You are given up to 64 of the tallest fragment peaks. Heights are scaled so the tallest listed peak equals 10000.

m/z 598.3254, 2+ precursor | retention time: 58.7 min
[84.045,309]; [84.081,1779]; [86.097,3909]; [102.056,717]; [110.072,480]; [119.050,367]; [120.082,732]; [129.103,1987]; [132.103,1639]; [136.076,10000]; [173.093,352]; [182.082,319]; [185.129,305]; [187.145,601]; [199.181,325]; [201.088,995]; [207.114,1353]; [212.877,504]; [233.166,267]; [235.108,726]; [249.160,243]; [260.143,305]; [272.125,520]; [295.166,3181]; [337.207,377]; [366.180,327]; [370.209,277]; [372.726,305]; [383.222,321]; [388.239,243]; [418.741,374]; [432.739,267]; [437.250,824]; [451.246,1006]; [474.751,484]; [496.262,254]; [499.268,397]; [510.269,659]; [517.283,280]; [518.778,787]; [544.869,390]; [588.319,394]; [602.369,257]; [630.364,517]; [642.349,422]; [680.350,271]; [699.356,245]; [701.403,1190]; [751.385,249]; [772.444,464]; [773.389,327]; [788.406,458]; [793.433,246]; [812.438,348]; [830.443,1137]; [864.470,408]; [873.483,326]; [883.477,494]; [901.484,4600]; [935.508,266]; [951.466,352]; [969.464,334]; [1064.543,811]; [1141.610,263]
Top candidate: KMKEIAEAYL
Match probability: 99%
Alternative assignments: -
Mods: none
Molecular formula: C54H90N12O16S
Calculated mass: 1194.6318 Da
Share of listed intensity explained: 70%
Cleavages seen: 8 of 9
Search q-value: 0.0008
Residues the ladder does not order: K1-M2
Peak annotations:
[84.045,309] <immonium E-H2O>; [84.081,1779] <immonium K-NH3>; [86.097,3909] <immonium L/I>; [102.056,717] <immonium E>; [110.072,480] <?>; [119.050,367] <?>; [120.082,732] <?>; [129.103,1987] <?>; [132.103,1639] <y1>; [136.076,10000] <immonium Y>; [173.093,352] <int AE-CO>; [182.082,319] <?>; [185.129,305] <int IA>; [187.145,601] <?>; [199.181,325] <?>; [201.088,995] <int AE>; [207.114,1353] <int AY-CO>; [212.877,504] <?>; [233.166,267] <?>; [235.108,726] <int AY>; [249.160,243] <?>; [260.143,305] <b2>; [272.125,520] <int AEA>; [295.166,3181] <y2>; [337.207,377] <?>; [366.180,327] <?>; [370.209,277] <?>; [372.726,305] <?>; [383.222,321] <?>; [388.239,243] <b3>; [418.741,374] <?>; [432.739,267] <?>; [437.250,824] <?>; [451.246,1006] <b8++>; [474.751,484] <?>; [496.262,254] <?>; [499.268,397] <b4-H2O>; [510.269,659] <?>; [517.283,280] <b4>; [518.778,787] <?>; [544.869,390] <?>; [588.319,394] <?>; [602.369,257] <a5>; [630.364,517] <b5>; [642.349,422] <?>; [680.350,271] <?>; [699.356,245] <?>; [701.403,1190] <b6>; [751.385,249] <?>; [772.444,464] <?>; [773.389,327] <?>; [788.406,458] <?>; [793.433,246] <?>; [812.438,348] <b7-H2O>; [830.443,1137] <b7>; [864.470,408] <?>; [873.483,326] <a8>; [883.477,494] <b8-H2O>; [901.484,4600] <b8>; [935.508,266] <?>; [951.466,352] <?>; [969.464,334] <?>; [1064.543,811] <b9>; [1141.610,263] <?>

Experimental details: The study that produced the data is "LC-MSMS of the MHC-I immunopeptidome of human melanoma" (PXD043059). This one is from Homo sapiens. Sample details: extract: MHC class I immunoprecipitated peptides. No protease step here; the peptides were measured undigested. Instrument: orbitrap.